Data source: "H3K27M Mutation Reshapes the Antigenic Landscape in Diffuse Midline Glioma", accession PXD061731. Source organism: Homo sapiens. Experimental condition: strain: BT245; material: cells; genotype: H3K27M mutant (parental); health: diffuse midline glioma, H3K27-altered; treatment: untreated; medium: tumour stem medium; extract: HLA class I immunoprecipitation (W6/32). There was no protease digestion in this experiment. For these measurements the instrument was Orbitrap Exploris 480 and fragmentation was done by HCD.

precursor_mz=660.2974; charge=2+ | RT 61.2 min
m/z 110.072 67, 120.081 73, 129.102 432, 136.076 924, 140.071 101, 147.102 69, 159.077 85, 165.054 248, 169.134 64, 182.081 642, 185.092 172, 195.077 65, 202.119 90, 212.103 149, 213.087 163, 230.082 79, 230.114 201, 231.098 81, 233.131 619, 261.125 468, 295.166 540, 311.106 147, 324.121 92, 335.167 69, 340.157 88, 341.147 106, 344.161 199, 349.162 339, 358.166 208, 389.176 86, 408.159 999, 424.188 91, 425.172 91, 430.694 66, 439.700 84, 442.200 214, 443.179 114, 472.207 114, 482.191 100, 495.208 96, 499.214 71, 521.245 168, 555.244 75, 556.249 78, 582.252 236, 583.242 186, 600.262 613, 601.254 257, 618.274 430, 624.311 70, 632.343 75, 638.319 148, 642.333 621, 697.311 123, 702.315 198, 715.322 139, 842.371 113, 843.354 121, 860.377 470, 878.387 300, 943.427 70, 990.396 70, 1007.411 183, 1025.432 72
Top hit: QTETGTPYM(+15.99)LY
Reliability: near certain, 99%
Could also be: none
Modified residues: oxidation on M9
Share of listed intensity explained: 66%
Bond coverage: 7 of 10
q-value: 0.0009
Species: Homo sapiens
Neutral mass: 1318.580 Da
Order not shown by the fragments: Q1-T2, E3-T4, G5-T6
Matched peaks: PYM(+15.99) internal 408.159, imm Y 136.076, y1 182.081, PY-CO internal 233.131, b6-H2O 600.262, y2 295.166, y7 860.377, PY internal 261.125, b6 618.274, b8 878.387, b6-NH3 601.254, y3 442.200, b2 230.114, y5 702.315, b9-H2O 1007.411, PYM(+15.99)L internal 521.245, b2-NH3 213.087, b2-H2O 212.103, y5-CH4SO 638.319, YM(+15.99) internal 311.106, b7 715.322, b7-H2O 697.311, b4-NH3 443.179, y7-H2O 842.371, b3-H2O 341.147, y3-H2O 424.188, a2 202.119, TG internal 159.077, TE internal 231.098, b9 1025.432, b5-H2O 499.214, y8-H2O 943.427